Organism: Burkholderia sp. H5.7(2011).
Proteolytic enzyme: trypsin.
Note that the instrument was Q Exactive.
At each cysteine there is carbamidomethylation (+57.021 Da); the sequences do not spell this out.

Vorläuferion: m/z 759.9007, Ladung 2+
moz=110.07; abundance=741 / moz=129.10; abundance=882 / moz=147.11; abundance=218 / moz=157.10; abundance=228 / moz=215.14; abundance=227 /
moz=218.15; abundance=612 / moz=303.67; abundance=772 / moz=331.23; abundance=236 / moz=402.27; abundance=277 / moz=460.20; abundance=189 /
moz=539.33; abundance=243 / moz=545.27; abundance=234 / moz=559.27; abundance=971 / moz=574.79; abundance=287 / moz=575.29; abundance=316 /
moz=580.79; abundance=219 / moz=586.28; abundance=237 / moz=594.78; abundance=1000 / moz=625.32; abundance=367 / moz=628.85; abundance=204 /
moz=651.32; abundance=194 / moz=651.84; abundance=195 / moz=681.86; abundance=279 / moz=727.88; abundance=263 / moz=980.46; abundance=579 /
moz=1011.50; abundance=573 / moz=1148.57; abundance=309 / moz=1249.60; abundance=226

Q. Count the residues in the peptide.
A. The peptide is 14 residues long.

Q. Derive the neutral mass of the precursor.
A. 1517.787 Da, where the mass equals 2 times (m/z − 1.00728).

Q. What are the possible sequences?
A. GVITHDELDHAIAK (prob. 99%)

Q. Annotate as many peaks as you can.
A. H immonium (110.07), a2 (129.10), y1 (147.11), b2 (157.10), internal-IT (215.14), y2 (218.15), y3 (331.23), y4 (402.27), y5 (539.33), b10 2+ (559.27), y10 2+ (574.79), y10 2+ 13C (575.29), b11 2+ (594.78), y11 2+ (625.32), b12 2+ (651.32), y12 2+ (681.86), b9 (980.46), y9 (1011.50), y10 (1148.57)

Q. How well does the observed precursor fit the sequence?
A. The calculated m/z is 759.8992, so the error is +2.0 ppm.